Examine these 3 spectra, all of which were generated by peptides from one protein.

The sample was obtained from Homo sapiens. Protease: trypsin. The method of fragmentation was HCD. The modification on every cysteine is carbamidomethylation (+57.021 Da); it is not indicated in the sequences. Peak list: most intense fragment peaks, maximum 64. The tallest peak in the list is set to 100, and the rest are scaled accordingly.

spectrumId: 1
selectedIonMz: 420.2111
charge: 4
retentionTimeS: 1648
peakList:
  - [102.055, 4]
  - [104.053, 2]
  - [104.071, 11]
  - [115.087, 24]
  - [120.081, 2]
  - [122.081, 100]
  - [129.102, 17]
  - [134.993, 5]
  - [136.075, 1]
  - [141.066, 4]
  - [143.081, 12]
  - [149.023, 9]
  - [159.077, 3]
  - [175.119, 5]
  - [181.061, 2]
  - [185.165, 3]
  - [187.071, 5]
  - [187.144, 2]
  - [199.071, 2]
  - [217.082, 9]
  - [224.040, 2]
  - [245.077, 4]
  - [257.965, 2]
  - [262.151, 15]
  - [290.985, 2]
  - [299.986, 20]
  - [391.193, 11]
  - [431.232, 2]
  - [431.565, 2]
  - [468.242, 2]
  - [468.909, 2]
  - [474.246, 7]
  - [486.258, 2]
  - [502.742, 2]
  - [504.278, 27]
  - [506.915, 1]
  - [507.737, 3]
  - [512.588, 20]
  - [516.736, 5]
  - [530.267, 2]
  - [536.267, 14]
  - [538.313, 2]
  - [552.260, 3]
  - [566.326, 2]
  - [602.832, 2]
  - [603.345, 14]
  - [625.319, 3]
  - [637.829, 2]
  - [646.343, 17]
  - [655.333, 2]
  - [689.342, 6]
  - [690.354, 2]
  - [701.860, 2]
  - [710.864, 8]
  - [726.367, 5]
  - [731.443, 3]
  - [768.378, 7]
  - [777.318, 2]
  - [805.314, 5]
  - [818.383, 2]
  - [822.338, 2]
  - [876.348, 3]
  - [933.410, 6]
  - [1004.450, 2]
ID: AADESERGMKVIESR
P(correct): 0.99
Peak labels:
m/z 102.055: imm(E)
m/z 104.053: imm(M)
m/z 115.087: a2
m/z 143.081: b2
m/z 159.077: internal AD-CO
m/z 175.119: y1
m/z 187.071: internal AD
m/z 199.071: internal ES-H2O
m/z 217.082: internal ES
m/z 245.077: internal DE
m/z 262.151: y2
m/z 391.193: y3
m/z 431.232: y11+++
m/z 431.565: y11+++ 13C
m/z 474.246: y12+++
m/z 504.278: y4
m/z 512.588: y13+++
m/z 536.267: y14+++
m/z 602.832: y10++
m/z 603.345: y5
m/z 637.829: y11-NH3++
m/z 646.343: y11++
m/z 701.860: y12-H2O++
m/z 710.864: y12++
m/z 731.443: y6
m/z 768.378: y13++

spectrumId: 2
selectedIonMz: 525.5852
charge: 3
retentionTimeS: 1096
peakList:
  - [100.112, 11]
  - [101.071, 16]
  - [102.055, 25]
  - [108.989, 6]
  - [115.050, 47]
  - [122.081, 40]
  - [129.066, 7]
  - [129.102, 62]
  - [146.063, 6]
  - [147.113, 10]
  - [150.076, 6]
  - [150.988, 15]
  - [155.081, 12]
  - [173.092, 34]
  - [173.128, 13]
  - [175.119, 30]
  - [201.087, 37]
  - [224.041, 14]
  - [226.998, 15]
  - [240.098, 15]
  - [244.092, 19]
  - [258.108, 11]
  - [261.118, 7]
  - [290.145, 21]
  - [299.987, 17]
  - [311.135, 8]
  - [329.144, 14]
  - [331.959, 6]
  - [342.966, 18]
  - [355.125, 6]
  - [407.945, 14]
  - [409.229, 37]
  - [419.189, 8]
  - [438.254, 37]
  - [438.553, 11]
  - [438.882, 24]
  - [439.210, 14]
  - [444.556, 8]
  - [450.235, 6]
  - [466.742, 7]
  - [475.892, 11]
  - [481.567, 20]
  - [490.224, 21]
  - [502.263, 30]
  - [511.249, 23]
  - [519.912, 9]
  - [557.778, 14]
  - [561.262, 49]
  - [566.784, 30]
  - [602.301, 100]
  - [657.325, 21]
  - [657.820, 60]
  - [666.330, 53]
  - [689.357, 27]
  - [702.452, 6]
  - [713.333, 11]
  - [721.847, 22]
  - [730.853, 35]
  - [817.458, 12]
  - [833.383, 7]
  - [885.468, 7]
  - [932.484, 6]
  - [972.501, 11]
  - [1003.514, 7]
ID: [Carbamyl]-AEQAEADKKAAEDR
P(correct): 0.99
Peak labels:
m/z 101.071: imm(Q)
m/z 102.055: imm(E)
m/z 115.050: b1
m/z 173.092: internal AE-CO
m/z 175.119: y1
m/z 201.087: internal AE
m/z 240.098: internal EQ-H2O
m/z 244.092: b2
m/z 258.108: internal EQ
m/z 290.145: y2
m/z 311.135: internal EQA-H2O
m/z 329.144: internal EQA
m/z 355.125: b3-NH3
m/z 409.229: y7++
m/z 419.189: y3
m/z 444.556: y12+++
m/z 466.742: y8++
m/z 490.224: y4
m/z 502.263: y9++
m/z 519.912: precursor-NH3+++
m/z 557.778: y10-H2O++
m/z 561.262: y5
m/z 566.784: y10++
m/z 602.301: y11++
m/z 657.325: y12-H2O++
m/z 657.820: y12-NH3++
m/z 666.330: y12++
m/z 689.357: y6
m/z 721.847: y13-H2O++
m/z 730.853: y13++
m/z 817.458: y7
m/z 932.484: y8
m/z 1003.514: y9

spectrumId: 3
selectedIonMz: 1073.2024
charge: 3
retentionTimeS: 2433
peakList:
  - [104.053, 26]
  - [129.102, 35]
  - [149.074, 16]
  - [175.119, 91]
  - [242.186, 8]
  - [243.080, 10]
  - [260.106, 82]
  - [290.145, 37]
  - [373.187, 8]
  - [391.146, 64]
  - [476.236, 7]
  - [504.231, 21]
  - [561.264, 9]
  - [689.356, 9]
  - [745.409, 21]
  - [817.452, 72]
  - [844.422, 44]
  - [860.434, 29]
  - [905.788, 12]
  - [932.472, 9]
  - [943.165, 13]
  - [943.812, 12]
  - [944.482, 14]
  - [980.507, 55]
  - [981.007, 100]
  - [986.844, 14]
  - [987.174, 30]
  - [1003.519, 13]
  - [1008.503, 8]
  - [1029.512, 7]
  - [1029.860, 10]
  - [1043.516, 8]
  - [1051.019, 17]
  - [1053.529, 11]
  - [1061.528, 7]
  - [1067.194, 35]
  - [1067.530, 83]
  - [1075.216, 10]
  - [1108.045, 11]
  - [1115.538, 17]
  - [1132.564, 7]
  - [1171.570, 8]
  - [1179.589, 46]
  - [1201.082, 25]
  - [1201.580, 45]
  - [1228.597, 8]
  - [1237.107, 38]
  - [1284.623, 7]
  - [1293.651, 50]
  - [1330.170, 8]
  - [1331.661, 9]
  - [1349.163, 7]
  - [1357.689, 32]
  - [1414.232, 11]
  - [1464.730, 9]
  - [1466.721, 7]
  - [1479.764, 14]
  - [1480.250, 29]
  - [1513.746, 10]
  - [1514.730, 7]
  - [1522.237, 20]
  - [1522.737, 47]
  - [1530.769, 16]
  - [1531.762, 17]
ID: MQMLKLDKENALDRAEQAEADKKAAEDR
P(correct): 0.99
Peak labels:
m/z 104.053: imm(M)
m/z 175.119: y1
m/z 242.186: internal LK
m/z 243.080: b2-NH3
m/z 260.106: b2
m/z 290.145: y2
m/z 373.187: internal QML
m/z 391.146: b3
m/z 476.236: a4
m/z 504.231: b4
m/z 561.264: y5
m/z 689.356: y6
m/z 745.409: b6
m/z 817.452: y7
m/z 844.422: y15++
m/z 860.434: b7
m/z 932.472: y8
m/z 1003.519: y9
m/z 1043.516: b18++
m/z 1051.019: y19++
m/z 1067.194: precursor-H2O+++
m/z 1067.530: precursor-NH3+++
m/z 1108.045: b19++
m/z 1115.538: y20++
m/z 1132.564: y10
m/z 1179.589: y21++
m/z 1201.082: b21++
m/z 1201.580: b21++ 13C
m/z 1228.597: y22-NH3++
m/z 1237.107: y22++
m/z 1293.651: y23++
m/z 1331.661: y12
m/z 1349.163: y24-NH3++
m/z 1357.689: y24++
m/z 1414.232: y25++
m/z 1464.730: b26++
m/z 1479.764: y26++
m/z 1513.746: b13-NH3
m/z 1522.237: b27++
m/z 1522.737: b27++ 13C
m/z 1530.769: b13
m/z 1531.762: b13 13C

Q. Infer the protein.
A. Tropomyosin alpha-1 chain (TPM1, P09493).

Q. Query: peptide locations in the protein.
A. MQMLKLDKENALDRAEQAEADKKAAEDR (8-35), AEQAEADKKAAEDR (22-35), AADESERGMKVIESR (119-133).

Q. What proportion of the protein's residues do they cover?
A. They account for 43 of the protein's 284 residues (15%).